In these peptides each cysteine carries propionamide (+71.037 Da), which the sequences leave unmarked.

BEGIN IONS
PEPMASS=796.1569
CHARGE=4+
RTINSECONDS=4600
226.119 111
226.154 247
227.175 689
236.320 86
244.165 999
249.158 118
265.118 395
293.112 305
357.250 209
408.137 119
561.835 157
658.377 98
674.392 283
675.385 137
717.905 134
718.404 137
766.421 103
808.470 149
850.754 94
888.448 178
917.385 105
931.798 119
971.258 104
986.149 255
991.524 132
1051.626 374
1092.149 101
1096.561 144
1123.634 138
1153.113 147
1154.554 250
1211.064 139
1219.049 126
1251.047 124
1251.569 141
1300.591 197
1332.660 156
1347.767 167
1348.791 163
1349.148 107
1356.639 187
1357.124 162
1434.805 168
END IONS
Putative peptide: IIYEDDQCLAFHDISPQAPTHFLVIPK
Confidence: 90%
Chemical formula: C147H221N35O42S; Share of listed intensity explained: 57%; Backbone bonds with an ion: 9 of 26; Order not fixed by the main ion series: Y3-E4, D5-Q7, C8-I14, P16-Q17, P19-V24, P26-K27
Annotation: int(PQ) (226.12); y2-H2O+ (226.15); b2+ (227.18); y2+ (244.17); int(YE-CO) (265.12); int(YE) (293.11); y3+ (357.25); int(YED) (408.14); y10++ (561.84); y12++ (674.39); y13++ (717.91); y13++ M+1 (718.40); y23+++ (888.45); y9+ (1051.63); y20++ (1153.11); y12+ (1347.77); y13+ (1434.81)

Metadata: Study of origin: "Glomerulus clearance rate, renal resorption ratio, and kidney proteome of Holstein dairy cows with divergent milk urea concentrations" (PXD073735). Sample origin: Bos taurus. Experimental condition: strain: German Holstein; material: kidney cortex and medulla; medium: total mixed ration, 15% crude protein. The proteins had been digested by trypsin. For these measurements the instrument was Q Exactive HF.